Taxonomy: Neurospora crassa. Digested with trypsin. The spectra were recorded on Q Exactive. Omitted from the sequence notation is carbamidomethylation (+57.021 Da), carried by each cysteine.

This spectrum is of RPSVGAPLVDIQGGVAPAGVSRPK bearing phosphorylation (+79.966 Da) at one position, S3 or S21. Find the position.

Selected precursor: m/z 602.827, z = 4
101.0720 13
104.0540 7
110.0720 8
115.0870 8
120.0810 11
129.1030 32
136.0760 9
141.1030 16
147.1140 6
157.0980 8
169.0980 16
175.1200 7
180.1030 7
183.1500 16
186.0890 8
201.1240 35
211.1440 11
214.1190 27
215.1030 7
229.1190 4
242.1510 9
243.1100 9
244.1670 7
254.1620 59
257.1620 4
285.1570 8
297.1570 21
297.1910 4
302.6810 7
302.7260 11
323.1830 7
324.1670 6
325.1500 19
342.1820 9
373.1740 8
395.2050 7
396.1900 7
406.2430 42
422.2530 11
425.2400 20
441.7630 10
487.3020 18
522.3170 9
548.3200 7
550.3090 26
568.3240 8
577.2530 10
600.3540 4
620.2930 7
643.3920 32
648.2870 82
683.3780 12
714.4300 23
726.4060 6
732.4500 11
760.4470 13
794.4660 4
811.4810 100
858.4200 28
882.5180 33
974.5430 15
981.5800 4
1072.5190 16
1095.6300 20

Position of the modification: S3. Written out: RPS(+79.97)VGAPLVDIQGGVAPAGVSRPK. Judged by y8^2 at 406.2430, b6 at 648.2870 and y8 at 811.4810, the fit is to S3 and not to S21.

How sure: confident, 99%
Fragment ions: 147.1140 = y1 | 244.1670 = y2 | 487.3020 = y4 | 643.3920 = y6 | 714.4300 = y7 | 811.4810 = y8 | 406.2430 = y8^2 | 882.5180 = y9 | 441.7630 = y9^2 | 981.5800 = y10 | 1095.6300 = y12 | 548.3200 = y12^2 | 726.4060 = y15^2 | 254.1620 = b2 | 577.2530 = b5 | 648.2870 = b6 | 373.1740 = b7^2 | 858.4200 = b8 | 1072.5190 = b10 | 129.1030 = y1-H2O | 794.4660 = y8-NH3 | 323.1830 = b3-H3PO4 | 422.2530 = b4-H3PO4 | 550.3090 = b6-H3PO4 | 760.4470 = b8-H3PO4 | 974.5430 = b10-H3PO4 | 620.2930 = a6 | 141.1030 = int(AP-CO) | 157.0980 = int(VG) | 169.0980 = int(AP) | 183.1500 = int(PL-CO) | 186.0890 = int(QG) | 201.1240 = int(DI-CO) | 211.1440 = int(PL) | 214.1190 = int(GGV) | 215.1030 = int(VD) | 229.1190 = int(DI) | 242.1510 = int(IQ) | 243.1100 = int(QGG) | 285.1570 = int(GGVA) | 297.1570 = int(APAG) | 425.2400 = int(PLVD) | 568.3240 = int(PAGVSR) | 101.0720 = imm. Q